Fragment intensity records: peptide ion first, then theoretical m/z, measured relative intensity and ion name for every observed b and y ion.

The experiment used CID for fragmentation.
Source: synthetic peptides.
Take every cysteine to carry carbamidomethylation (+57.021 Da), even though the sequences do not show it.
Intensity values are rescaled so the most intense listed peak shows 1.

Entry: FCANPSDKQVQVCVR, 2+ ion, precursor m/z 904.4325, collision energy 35
1315.679 / 1.00 = y11+
1016.567 / 0.91 = y8+
661.345 / 0.50 = y5+
888.472 / 0.50 = y7+
760.413 / 0.41 = y6+
658.343 / 0.38 = y11++
750.883 / 0.36 = y13++
715.364 / 0.29 = y12++
792.298 / 0.28 = b7+
767.842 / 0.24 = b13++
434.218 / 0.22 = y3+
533.286 / 0.21 = y4+
493.186 / 0.19 = b4+
308.106 / 0.14 = b2+
1131.594 / 0.14 = y9+
1147.520 / 0.14 = b10+
830.898 / 0.12 = y14++
1218.626 / 0.12 = y10+
1374.647 / 0.12 = b12+
1048.452 / 0.10 = b9+
1500.759 / 0.09 = y13+
379.143 / 0.07 = b3+
1429.722 / 0.07 = y12+
609.817 / 0.05 = y10++
1275.579 / 0.05 = b11+
1633.746 / 0.05 = b14+
677.271 / 0.03 = b6+
687.827 / 0.03 = b12++
920.393 / 0.03 = b8+
274.187 / 0.02 = y2+
566.301 / 0.02 = y9++
574.264 / 0.02 = b10++
590.239 / 0.02 = b5+

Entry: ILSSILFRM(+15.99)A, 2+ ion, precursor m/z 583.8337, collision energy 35
653.344 / 1.00 = y5+
540.260 / 0.85 = y4+
940.492 / 0.69 = y8+
539.310 / 0.39 = b9++
514.324 / 0.34 = b5+
527.292 / 0.30 = y9++
930.577 / 0.26 = b8+
393.191 / 0.23 = y3+
627.408 / 0.21 = b6+
470.750 / 0.16 = y8++
227.175 / 0.15 = b2+
766.428 / 0.15 = y6+
853.460 / 0.13 = y7+
774.476 / 0.10 = b7+
237.090 / 0.08 = y2+
401.239 / 0.08 = b4+
314.207 / 0.05 = b3+
383.718 / 0.05 = y6++
465.792 / 0.05 = b8++
427.234 / 0.03 = y7++
1053.576 / 0.03 = y9+

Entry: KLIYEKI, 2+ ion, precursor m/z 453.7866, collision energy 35
665.387 / 1.00 = y5+
778.471 / 0.96 = y6+
647.376 / 0.58 = b5+
775.471 / 0.51 = b6+
552.303 / 0.46 = y4+
388.239 / 0.35 = b6++
355.270 / 0.28 = b3+
260.197 / 0.23 = y2+
242.186 / 0.14 = b2+
389.239 / 0.12 = y3+
518.334 / 0.12 = b4+
132.102 / 0.05 = y1+
389.739 / 0.04 = y6++
276.655 / 0.02 = y4++

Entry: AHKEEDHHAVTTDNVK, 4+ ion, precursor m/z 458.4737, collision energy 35
385.516 / 1.00 = b10+++
677.346 / 0.76 = y6+
352.493 / 0.70 = b9+++
528.236 / 0.67 = b9++
492.759 / 0.46 = y9++
577.771 / 0.37 = b10++
576.299 / 0.36 = y5+
412.870 / 0.31 = y11+++
561.289 / 0.30 = y10++
355.659 / 0.29 = b6++
419.199 / 0.27 = b11+++
678.818 / 0.27 = b12++
529.238 / 0.23 = b14+++
541.597 / 0.21 = y14+++
475.251 / 0.20 = y4+
793.353 / 0.19 = b14++
776.415 / 0.16 = y7+
328.814 / 0.14 = b8+++
424.230 / 0.14 = y8++
491.224 / 0.14 = b13+++
209.103 / 0.11 = b2+
339.177 / 0.11 = y6++
360.224 / 0.11 = y3+
587.283 / 0.10 = y15+++
562.261 / 0.07 = b15+++
288.653 / 0.06 = y5++
628.294 / 0.06 = b11++
374.528 / 0.04 = y10+++
452.881 / 0.04 = b12+++
736.332 / 0.04 = b13++
847.452 / 0.04 = y8+
147.113 / 0.03 = y1+
337.198 / 0.03 = b3+
388.711 / 0.03 = y7++
595.283 / 0.03 = b5+
710.310 / 0.03 = b6+

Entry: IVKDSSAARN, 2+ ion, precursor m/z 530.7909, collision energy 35
424.715 / 1.00 = y8++
720.327 / 0.41 = y7+
474.249 / 0.28 = y9++
848.422 / 0.26 = y8+
464.764 / 0.23 = b9++
605.300 / 0.21 = y6+
456.282 / 0.14 = b4+
518.268 / 0.07 = y5+
213.160 / 0.06 = b2+
431.236 / 0.06 = y4+
360.199 / 0.05 = y3+
341.255 / 0.03 = b3+
630.346 / 0.03 = b6+
928.521 / 0.03 = b9+
289.162 / 0.02 = y2+
701.383 / 0.02 = b7+
303.154 / 0.01 = y6++
351.195 / 0.01 = b7++
772.420 / 0.01 = b8+

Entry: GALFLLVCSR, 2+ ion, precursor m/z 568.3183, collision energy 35
521.250 / 1.00 = y4+
615.386 / 0.86 = b6+
539.807 / 0.79 = y9++
422.182 / 0.74 = y3+
634.334 / 0.70 = y5+
714.455 / 0.67 = b7+
502.302 / 0.58 = b5+
747.418 / 0.40 = y6+
874.486 / 0.26 = b8+
504.289 / 0.23 = y8++
389.218 / 0.21 = b4+
894.487 / 0.21 = y7+
262.151 / 0.19 = y2+
242.150 / 0.14 = b3+
447.747 / 0.14 = y7++
961.518 / 0.12 = b9+
175.119 / 0.05 = y1+
1007.571 / 0.05 = y8+
374.213 / 0.02 = y6++

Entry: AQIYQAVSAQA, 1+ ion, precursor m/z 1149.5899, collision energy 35
1060.542 / 1.00 = b10+
932.484 / 0.82 = b9+
774.414 / 0.55 = b7+
861.446 / 0.23 = b8+
675.346 / 0.11 = b6+
837.410 / 0.06 = y8+
476.250 / 0.04 = b4+
604.309 / 0.04 = b5+
546.288 / 0.03 = y6+
674.347 / 0.03 = y7+
950.494 / 0.02 = y9+

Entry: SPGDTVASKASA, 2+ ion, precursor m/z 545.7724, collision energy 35
534.288 / 1.00 = y6+
458.188 / 0.76 = b5+
501.249 / 0.73 = b11++
734.404 / 0.62 = y8+
633.357 / 0.58 = y7+
502.256 / 0.57 = y11++
357.140 / 0.51 = b4+
914.458 / 0.51 = b10+
463.251 / 0.47 = y5+
906.453 / 0.37 = y10+
628.294 / 0.26 = b7+
843.421 / 0.22 = b9+
376.219 / 0.19 = y4+
557.257 / 0.19 = b6+
422.214 / 0.17 = b9++
177.087 / 0.13 = y2+
242.114 / 0.12 = b3+
715.326 / 0.12 = b8+
849.431 / 0.12 = y9+
185.092 / 0.10 = b2+
453.730 / 0.08 = y10++
248.124 / 0.06 = y3+
425.219 / 0.04 = y9++
1001.490 / 0.03 = b11+
367.706 / 0.02 = y8++
267.648 / 0.01 = y6++

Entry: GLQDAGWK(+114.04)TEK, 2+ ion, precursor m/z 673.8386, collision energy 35
862.442 / 1.00 = y6+
1048.506 / 0.51 = y8+
619.341 / 0.46 = y4+
933.479 / 0.42 = y7+
588.786 / 0.36 = y9++
805.420 / 0.30 = y5+
377.203 / 0.27 = y3+
970.474 / 0.20 = b8+
485.235 / 0.19 = b5+
645.328 / 0.15 = y10++
728.336 / 0.15 = b7+
414.198 / 0.11 = b4+
1200.564 / 0.10 = b10+
542.257 / 0.08 = b6+
299.171 / 0.07 = b3+
467.243 / 0.07 = y7++
1071.522 / 0.05 = b9+
1176.564 / 0.05 = y9+
276.155 / 0.04 = y2+
485.741 / 0.04 = b8++
524.757 / 0.04 = y8++
600.786 / 0.03 = b10++
431.725 / 0.02 = y6++

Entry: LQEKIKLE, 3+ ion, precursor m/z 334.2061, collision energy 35
444.263 / 1.00 = y7++
371.193 / 0.42 = b3+
380.234 / 0.38 = y6++
315.713 / 0.29 = y5++
242.150 / 0.19 = b2+
427.279 / 0.18 = b7++
389.239 / 0.16 = y3+
251.665 / 0.13 = y4++
261.145 / 0.13 = y2+
148.060 / 0.09 = y1+
502.324 / 0.08 = y4+
306.689 / 0.05 = b5++
250.147 / 0.04 = b4++
499.287 / 0.04 = b4+
612.372 / 0.03 = b5+

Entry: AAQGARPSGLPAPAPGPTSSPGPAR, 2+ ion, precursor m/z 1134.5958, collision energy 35
1359.702 / 1.00 = y15+
1023.522 / 0.61 = y11+
1191.612 / 0.60 = y13+
1245.670 / 0.60 = b14+
1713.892 / 0.58 = y19+
1077.580 / 0.48 = b12+
497.283 / 0.28 = y5+
909.490 / 0.27 = b10+
555.300 / 0.26 = b6+
1006.543 / 0.26 = b11+
1771.909 / 0.23 = b20+
1342.723 / 0.19 = b15+
963.495 / 0.16 = b22++
869.448 / 0.12 = y9+
926.469 / 0.12 = y10+
1399.744 / 0.12 = b16+
1529.807 / 0.12 = y17+
796.406 / 0.11 = b9+
999.529 / 0.11 = y22++
1174.633 / 0.11 = b13+
1063.559 / 0.10 = y23++
1094.559 / 0.10 = y12+
1472.786 / 0.10 = y16+
1684.877 / 0.10 = b19+
584.315 / 0.09 = y6+
671.347 / 0.08 = y7+
1597.844 / 0.08 = b18+
1262.649 / 0.07 = y14+
971.019 / 0.06 = y21++
1616.839 / 0.06 = y18+
1925.983 / 0.05 = b22+
400.230 / 0.04 = y4+
739.385 / 0.04 = b8+
857.450 / 0.04 = y19++
934.984 / 0.04 = b21++
1047.540 / 0.03 = b24++
343.209 / 0.02 = y3+
399.199 / 0.02 = b5+
671.865 / 0.02 = b15++
772.395 / 0.02 = y8+
1099.077 / 0.02 = y24++
1869.993 / 0.02 = y20+
539.294 / 0.01 = b12++
623.339 / 0.01 = b14++
680.354 / 0.01 = y15++
736.896 / 0.01 = y16++

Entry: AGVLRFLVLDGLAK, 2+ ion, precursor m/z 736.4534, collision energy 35
1084.651 / 1.00 = b10+
388.255 / 0.49 = y4+
1325.794 / 0.43 = b13+
1254.757 / 0.37 = b12+
856.540 / 0.33 = b8+
1141.673 / 0.32 = b11+
969.624 / 0.22 = b9+
616.366 / 0.20 = y6+
757.472 / 0.15 = b7+
503.282 / 0.12 = y5+
622.890 / 0.12 = y11++
715.435 / 0.11 = y7+
828.519 / 0.10 = y8+
975.587 / 0.10 = y9+
1343.841 / 0.08 = y12+
497.319 / 0.07 = b5+
218.150 / 0.06 = y2+
571.340 / 0.05 = b11++
644.388 / 0.05 = b6+
627.882 / 0.03 = b12++
663.401 / 0.03 = b13++
672.424 / 0.03 = y12++
1244.772 / 0.03 = y11+
331.234 / 0.02 = y3+
414.763 / 0.02 = y8++
428.774 / 0.02 = b8++
485.316 / 0.02 = b9++
700.935 / 0.02 = y13++
1131.688 / 0.02 = y10+
228.134 / 0.01 = b3+
542.829 / 0.01 = b10++
566.348 / 0.01 = y10++